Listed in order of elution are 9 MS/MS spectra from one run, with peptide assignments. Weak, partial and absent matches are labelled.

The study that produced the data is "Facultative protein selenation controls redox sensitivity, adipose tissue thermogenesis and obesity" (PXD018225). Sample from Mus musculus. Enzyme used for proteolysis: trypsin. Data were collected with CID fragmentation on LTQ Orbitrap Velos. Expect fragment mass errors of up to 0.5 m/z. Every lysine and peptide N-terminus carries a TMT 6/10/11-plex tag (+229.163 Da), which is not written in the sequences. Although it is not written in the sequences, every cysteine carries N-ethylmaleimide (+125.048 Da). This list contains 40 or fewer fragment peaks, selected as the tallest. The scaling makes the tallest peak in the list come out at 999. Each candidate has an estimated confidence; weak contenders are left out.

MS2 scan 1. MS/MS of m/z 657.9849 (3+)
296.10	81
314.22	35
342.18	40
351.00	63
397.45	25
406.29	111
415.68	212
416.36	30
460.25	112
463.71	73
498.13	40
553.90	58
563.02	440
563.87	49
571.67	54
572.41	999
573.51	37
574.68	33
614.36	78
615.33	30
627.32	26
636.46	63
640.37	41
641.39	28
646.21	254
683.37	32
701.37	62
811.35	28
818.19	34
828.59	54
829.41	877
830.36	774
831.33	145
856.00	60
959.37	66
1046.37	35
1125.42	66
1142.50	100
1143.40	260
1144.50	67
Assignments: 830.36 y7, 959.37 y8 +E, 1046.37 y9 +S, 1143.40 y10 +P, 572.41 y10++, 636.46 y11++ +Q, 460.25 b2 +ET, 614.36 b4 +PG, 701.37 b5 +S, 829.41 b6 +Q, 1142.50 b9 +PSE, 856.00 b14++, 627.32 y11-H2O++, 683.37 b5-H2O, 811.35 b6-H2O, 563.02 b9-H2O++, 415.68 y7++ or b6++, 615.33 b4 iso1, 831.33 y7 iso1, 1144.50 y10 iso1
Shortlist:
#1 ETPGSQPSEPCSGVSR | 0.90

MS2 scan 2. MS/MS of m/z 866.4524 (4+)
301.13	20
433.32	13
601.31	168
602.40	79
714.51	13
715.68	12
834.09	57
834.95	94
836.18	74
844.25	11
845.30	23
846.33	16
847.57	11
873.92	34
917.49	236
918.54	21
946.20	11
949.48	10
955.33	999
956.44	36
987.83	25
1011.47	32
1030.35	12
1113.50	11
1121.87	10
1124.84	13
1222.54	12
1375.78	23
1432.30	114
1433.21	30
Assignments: 433.32 y2 +GK, 601.31 y4 +PA, 301.13 y4++, 845.30 y6 +MI, 917.49 b25+++, 602.40 y4 iso1, 846.33 y6 iso1
Shortlist:
#1 GRGGPPGQFHDNANGGQNGTVQEIMIPAGK | 0.90

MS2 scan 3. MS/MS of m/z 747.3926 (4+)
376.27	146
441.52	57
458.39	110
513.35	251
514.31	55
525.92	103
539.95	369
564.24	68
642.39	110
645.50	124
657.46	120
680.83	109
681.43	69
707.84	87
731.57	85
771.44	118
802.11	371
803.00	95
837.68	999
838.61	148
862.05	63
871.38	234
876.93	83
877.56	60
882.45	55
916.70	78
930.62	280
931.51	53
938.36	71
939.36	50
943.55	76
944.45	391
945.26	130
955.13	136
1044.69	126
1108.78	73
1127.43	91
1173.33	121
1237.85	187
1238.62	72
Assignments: 376.27 y1 +K, 513.35 y2 +H, 642.39 y3 +E, 771.44 y4 +E, 1127.43 y6 +CQ, 564.24 y6++, 657.46 y7++ +W, 955.13 y13++, 876.93 y17+++, 458.39 b4++, 539.95 b5++ +Y, 645.50 b7++ +PN, 680.83 b8++ +A, 802.11 b10++ +EL, 837.68 b11++ +A, 930.62 b12++ +W, 1044.69 b13++ +C, 1108.78 b14++ +Q, 1173.33 b15++ +E, 1237.85 b16++ +E, 882.45 y5-NH3, 514.31 y2 iso1
Shortlist:
#1 EAQKYPNAELAWCQEEHK | 0.99

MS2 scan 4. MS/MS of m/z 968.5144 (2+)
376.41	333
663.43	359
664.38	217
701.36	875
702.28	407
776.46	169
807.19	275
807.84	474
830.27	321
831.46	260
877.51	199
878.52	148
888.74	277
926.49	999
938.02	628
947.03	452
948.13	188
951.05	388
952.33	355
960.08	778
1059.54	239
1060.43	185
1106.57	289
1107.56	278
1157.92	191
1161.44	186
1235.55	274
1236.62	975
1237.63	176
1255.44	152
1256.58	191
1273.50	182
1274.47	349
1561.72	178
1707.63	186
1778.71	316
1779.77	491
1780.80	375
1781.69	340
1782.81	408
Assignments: 376.41 y1 +K, 663.43 y4 +SSL, 776.46 y5 +I, 877.51 y6 +T, 1106.57 y8 +TQ, 1235.55 y9 +E, 701.36 b3 +CQD, 830.27 b4 +E, 1059.54 b6 +TQ, 1273.50 b8 +TI, 1255.44 b8-H2O, 1256.58 b8-NH3, 702.28 b3 iso1, 1060.43 b6 iso1
Shortlist:
#1 CQDETQTISSLK | 0.99

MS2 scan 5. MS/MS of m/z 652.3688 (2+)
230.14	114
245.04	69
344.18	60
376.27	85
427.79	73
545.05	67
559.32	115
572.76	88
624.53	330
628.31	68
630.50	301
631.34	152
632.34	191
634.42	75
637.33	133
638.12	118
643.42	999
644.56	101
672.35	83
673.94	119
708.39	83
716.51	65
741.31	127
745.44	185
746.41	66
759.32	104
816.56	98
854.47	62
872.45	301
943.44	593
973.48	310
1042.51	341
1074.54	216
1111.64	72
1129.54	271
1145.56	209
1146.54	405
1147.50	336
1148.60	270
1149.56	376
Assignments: 632.34 y6, 745.44 y7 +I, 973.48 y8 +C, 559.32 b2 +TC, 672.35 b3 +I, 759.32 b4 +S, 872.45 b5 +L, 943.44 b6 +A, 1042.51 b7 +V, 1129.54 b8 +S, 245.04 y2-NH3, 344.18 y3-NH3, 741.31 b4-H2O, 854.47 b5-H2O, 1111.64 b8-H2O, 643.42 parent-H2O++, 746.41 y7 iso1
Shortlist:
#1 TCISLAVSR | 0.99

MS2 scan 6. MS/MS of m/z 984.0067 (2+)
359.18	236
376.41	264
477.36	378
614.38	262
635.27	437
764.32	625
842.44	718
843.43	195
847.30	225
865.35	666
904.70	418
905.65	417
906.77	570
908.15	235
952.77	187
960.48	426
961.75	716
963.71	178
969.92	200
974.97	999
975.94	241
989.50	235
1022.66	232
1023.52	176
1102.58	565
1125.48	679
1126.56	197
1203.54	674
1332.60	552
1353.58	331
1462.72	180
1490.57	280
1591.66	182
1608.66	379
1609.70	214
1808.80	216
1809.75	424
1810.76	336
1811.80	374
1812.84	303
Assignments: 376.41 y1 +K, 477.36 y2 +T, 614.38 y3 +H, 842.44 y4 +C, 989.50 y5 +F, 1102.58 y6 +L, 1203.54 y7 +T, 1332.60 y8 +E, 1608.66 y10 +FE, 359.18 b1 +E, 635.27 b3 +FE, 764.32 b4 +E, 865.35 b5 +T, 1125.48 b7 +LF, 1353.58 b8 +C, 1490.57 b9 +H, 1591.66 b10 +T, 847.30 b5-H2O, 960.48 b6-H2O, 1462.72 a9, 974.97 parent-H2O++, 843.43 y4 iso1, 1126.56 b7 iso1, 1609.70 y10 iso1
Shortlist:
#1 EFEETLFCHTK | 0.99

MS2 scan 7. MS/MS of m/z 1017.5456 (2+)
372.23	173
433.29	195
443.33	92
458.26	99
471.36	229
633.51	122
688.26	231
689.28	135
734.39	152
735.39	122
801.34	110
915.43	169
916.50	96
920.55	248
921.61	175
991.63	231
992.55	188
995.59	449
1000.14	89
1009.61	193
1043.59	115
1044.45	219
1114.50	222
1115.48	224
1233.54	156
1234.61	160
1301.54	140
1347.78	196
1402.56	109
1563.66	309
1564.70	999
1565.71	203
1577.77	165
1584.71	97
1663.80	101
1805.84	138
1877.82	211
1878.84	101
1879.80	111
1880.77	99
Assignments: 433.29 y2 +GK, 633.51 y4 +SL, 734.39 y5 +T, 920.55 y6 +W, 991.63 y7 +A, 1233.54 y9 +NQ, 458.26 b1 +C, 688.26 b3 +TE, 801.34 b4 +L, 915.43 b5 +N, 1043.59 b6 +Q, 1114.50 b7 +A, 1584.71 b11-NH3, 689.28 b3 iso1, 916.50 b5 iso1, 921.61 y6 iso1
Shortlist:
#1 CTELNQAWTSLGK | 0.99

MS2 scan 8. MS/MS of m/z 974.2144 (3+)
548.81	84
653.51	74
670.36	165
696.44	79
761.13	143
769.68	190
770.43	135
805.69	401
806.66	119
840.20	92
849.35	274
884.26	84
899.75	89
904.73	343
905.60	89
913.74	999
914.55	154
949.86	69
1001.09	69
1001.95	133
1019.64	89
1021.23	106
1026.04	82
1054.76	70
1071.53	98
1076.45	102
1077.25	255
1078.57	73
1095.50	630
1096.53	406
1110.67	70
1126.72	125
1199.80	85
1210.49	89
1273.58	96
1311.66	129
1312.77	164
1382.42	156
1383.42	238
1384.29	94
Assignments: 670.36 y3 +FFK, 884.26 y5 +DV, 1095.50 y7 +PN, 1311.66 y9 +SE, 696.44 b8++, 805.69 b10++ +FA, 849.35 b11++ +S, 1076.45 b15++, 1199.80 b17++ +VF, 1273.58 b18++ +F, 1078.57 y7-NH3, 761.13 b9-H2O++, 840.20 b11-H2O++, 904.73 b12-H2O++, 769.68 y4 or b9++, 913.74 b12++ or b4, 1096.53 y7 iso1
Shortlist:
#1 VNIKEVYSFASEPNDVFFK | 0.99

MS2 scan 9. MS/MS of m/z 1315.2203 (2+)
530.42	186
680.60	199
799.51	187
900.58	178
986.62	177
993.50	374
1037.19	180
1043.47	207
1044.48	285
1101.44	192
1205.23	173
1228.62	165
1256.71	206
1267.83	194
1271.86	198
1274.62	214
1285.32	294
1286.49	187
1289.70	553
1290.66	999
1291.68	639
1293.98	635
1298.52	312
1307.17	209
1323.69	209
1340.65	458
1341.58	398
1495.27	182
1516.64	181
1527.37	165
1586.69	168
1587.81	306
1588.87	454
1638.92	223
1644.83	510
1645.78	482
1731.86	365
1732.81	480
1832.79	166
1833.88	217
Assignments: 1289.70 y11, 1586.69 y14 +PSL, 530.42 b3 +TQA, 986.62 b8, 1043.47 b9 +G, 1340.65 b12 +PSL, 1323.69 b12-NH3, 1732.81 b16-H2O, 1833.88 b17-H2O, 1307.17 parent-NH3++, 1341.58 b12 iso1
Shortlist:
#1 TQAGPNTSGPSLPTVLTVFYPPR | 0.60